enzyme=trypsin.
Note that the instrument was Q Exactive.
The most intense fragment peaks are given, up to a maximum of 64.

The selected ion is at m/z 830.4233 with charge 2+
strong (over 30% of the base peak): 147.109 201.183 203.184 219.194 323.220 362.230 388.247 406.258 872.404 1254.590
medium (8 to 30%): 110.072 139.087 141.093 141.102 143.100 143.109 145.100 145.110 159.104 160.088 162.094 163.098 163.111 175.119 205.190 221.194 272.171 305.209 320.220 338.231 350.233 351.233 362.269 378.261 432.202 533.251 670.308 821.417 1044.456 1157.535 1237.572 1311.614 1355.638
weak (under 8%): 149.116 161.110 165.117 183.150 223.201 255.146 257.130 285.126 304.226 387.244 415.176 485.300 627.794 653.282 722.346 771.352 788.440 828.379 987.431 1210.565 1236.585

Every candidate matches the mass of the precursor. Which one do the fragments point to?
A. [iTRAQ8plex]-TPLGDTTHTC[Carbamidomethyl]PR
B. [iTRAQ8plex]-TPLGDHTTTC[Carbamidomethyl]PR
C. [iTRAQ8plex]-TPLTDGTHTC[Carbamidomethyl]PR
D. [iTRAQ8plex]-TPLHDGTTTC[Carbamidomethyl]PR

Result: A, [iTRAQ8plex]-TPLGDTTHTC[Carbamidomethyl]PR. The b and y ion matches total 14 for A, 12 for B, 12 for C and 9 for D.

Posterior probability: 0.99
Peak identities: 110.072 (imm. H), 175.119 (y1), 255.146 (y2-NH3), 272.171 (y2), 378.261 (a1), 406.258 (b1), 415.176 (y3-NH3), 432.202 (y3), 485.300 (b2-H2O), 533.251 (y4), 627.794 (y11(2+)), 653.282 (y5-NH3), 670.308 (y5), 771.352 (y6), 788.440 (b5), 821.417 (precursor-H2O(2+)), 872.404 (y7), 987.431 (y8), 1044.456 (y9), 1157.535 (y10), 1236.585 (y11-H2O), 1237.572 (y11-NH3), 1254.590 (y11)